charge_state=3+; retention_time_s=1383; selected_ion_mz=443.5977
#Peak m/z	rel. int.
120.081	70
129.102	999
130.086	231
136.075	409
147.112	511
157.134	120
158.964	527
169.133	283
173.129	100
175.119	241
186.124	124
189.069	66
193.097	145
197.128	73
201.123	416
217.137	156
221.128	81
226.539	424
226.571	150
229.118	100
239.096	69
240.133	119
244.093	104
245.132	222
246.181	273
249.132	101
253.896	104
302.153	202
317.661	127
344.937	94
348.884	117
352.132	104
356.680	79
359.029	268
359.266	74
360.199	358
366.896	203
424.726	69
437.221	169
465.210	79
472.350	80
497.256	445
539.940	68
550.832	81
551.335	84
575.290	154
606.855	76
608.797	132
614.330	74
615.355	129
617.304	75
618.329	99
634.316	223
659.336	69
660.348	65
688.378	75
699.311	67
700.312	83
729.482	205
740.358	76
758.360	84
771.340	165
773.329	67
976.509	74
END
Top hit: VENEKGTVIIVK
Certainty: confident
Also possible: none in contention
Modifications: none | Precursor mass error: +0.1 ppm | Share of listed intensity explained: 31% | Bonds covered: 8 of 11 | Observed mass: 1327.771 Da | Peptide ends: one end was not made by the enzyme | Residues the ladder does not order: N3-K5, G6-T7
Annotated peaks: y(1)+ at 147.112, y(2)+ at 246.181, y(3)+ at 359.266, y(4)+ at 472.350, y(7)+ at 729.482, y(10)++ at 550.832, y(11)++ at 615.355, b(2)+ at 229.118, b(7)+ at 758.360, y(1)-H2O+ at 129.102, y(1)-NH3+ at 130.086, y(11)-NH3++ at 606.855, b(7)-H2O+ at 740.358, a(2)+ at 201.123, y(10)++ iso1 at 551.335

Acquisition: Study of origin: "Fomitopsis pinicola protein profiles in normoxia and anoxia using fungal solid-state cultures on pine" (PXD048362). The sample derives from Fomitopsis pinicola. enzyme=trypsin. Instrument of acquisition: Orbitrap Exploris 480.